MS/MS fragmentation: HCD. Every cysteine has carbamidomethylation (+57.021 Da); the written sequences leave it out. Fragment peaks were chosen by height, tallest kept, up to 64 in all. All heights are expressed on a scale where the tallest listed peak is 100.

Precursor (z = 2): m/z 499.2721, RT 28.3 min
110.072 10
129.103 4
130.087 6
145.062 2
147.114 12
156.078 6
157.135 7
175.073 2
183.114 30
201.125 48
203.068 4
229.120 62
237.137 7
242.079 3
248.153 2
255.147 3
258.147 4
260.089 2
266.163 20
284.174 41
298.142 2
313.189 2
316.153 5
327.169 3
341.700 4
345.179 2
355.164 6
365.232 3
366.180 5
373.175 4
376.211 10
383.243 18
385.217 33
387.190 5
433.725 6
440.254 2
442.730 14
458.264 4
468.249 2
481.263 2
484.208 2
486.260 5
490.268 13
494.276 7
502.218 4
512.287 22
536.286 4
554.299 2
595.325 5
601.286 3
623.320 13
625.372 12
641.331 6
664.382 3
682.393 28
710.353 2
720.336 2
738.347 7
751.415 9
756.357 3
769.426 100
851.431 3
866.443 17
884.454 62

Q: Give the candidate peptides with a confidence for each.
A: LDSGLEVHK 0.99

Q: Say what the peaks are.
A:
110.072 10 immonium H
129.103 4 y1-H2O
130.087 6 y1-NH3
145.062 2 int SG
147.114 12 y1
156.078 6 unassigned
157.135 7 unassigned
175.073 2 int DS-CO
183.114 30 unassigned
201.125 48 a2
203.068 4 int DS
229.120 62 b2
237.137 7 int VH
242.079 3 int DSG-H2O
248.153 2 unassigned
255.147 3 unassigned
258.147 4 int SGL
260.089 2 int DSG
266.163 20 y2-H2O
284.174 41 y2
298.142 2 b3-H2O
313.189 2 y5++
316.153 5 b3
327.169 3 unassigned
341.700 4 y6++
345.179 2 a4
355.164 6 b4-H2O
365.232 3 y3-H2O
366.180 5 int EVH
373.175 4 b4
376.211 10 y7-H2O++
383.243 18 y3
385.217 33 y7++
387.190 5 int SGLE
433.725 6 y8-H2O++
440.254 2 unassigned
442.730 14 y8++
458.264 4 a5
468.249 2 b5-H2O
481.263 2 unassigned
484.208 2 unassigned
486.260 5 b5
490.268 13 p-H2O++
494.276 7 y4-H2O
502.218 4 unassigned
512.287 22 y4
536.286 4 unassigned
554.299 2 unassigned
595.325 5 unassigned
601.286 3 unassigned
623.320 13 unassigned
625.372 12 y5
641.331 6 unassigned
664.382 3 y6-H2O
682.393 28 y6
710.353 2 unassigned
720.336 2 unassigned
738.347 7 unassigned
751.415 9 y7-H2O
756.357 3 unassigned
769.426 100 y7
851.431 3 b8
866.443 17 y8-H2O
884.454 62 y8

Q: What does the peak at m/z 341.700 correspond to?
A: The ion y6++ accounts for m/z 341.700: the last 6 residues (GLEVHK), charge 2+.